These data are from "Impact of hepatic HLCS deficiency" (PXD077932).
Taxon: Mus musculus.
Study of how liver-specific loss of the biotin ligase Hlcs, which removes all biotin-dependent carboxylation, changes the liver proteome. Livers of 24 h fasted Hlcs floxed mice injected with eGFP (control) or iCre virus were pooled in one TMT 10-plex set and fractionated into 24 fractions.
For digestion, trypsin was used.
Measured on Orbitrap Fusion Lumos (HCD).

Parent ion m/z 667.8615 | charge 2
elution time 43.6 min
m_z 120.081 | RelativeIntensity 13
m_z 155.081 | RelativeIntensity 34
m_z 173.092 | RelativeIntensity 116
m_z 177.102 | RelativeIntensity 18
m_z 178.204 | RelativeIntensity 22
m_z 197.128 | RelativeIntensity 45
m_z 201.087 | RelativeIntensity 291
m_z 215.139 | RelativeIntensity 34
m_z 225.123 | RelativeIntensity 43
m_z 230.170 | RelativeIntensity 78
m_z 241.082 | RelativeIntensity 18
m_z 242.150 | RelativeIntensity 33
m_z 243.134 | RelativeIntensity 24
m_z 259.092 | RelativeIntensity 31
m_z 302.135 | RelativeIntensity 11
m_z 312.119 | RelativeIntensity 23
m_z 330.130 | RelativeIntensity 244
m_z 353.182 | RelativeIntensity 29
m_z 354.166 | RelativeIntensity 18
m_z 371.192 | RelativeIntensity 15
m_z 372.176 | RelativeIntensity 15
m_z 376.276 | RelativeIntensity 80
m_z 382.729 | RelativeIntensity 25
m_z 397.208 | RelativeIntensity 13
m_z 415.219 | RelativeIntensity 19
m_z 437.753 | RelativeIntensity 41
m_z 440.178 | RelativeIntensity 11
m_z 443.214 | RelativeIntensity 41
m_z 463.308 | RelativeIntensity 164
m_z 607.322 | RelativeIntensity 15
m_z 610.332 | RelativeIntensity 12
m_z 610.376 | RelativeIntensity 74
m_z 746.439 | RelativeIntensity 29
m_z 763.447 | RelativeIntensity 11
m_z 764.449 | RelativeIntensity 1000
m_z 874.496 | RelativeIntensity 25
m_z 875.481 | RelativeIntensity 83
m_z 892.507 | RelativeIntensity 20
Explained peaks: 120.081 imm F | 155.081 int. PG | 173.092 a(2) | 201.087 b(2) | 215.139 int. EL-CO | 225.123 int. EL-H2O | 230.170 intact tag | 241.082 int. EE-H2O | 242.150 int. LQ | 243.134 int. EL | 259.092 int. EE | 302.135 a(3) | 312.119 b(3)-H2O | 330.130 b(3) | 353.182 int. ELQ-H2O | 354.166 int. EEL-H2O | 371.192 int. ELQ | 372.176 int. EEL | 376.276 y(1) | 382.729 y(5)^2 | 415.219 a(4) | 437.753 y(6)-H2O^2 | 443.214 b(4) | 463.308 y(2) | 610.376 y(3) | 746.439 y(5)-H2O | 764.449 y(5) | 874.496 y(6)-H2O | 875.481 y(6)-NH3 | 892.507 y(6)
Leading candidate: AEELQPGFSK[TMT6plex]
Reliability: 99%
Other contenders: n/a
Elemental formula: C57[13C]4H96N13[15N]O19
Error: +0.3 ppm
Explained intensity: 95%
Bonds covered: 7 of 9
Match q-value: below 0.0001
Protein's organism: Mus musculus
Stretches of unproven order: A1-E2, P6-G7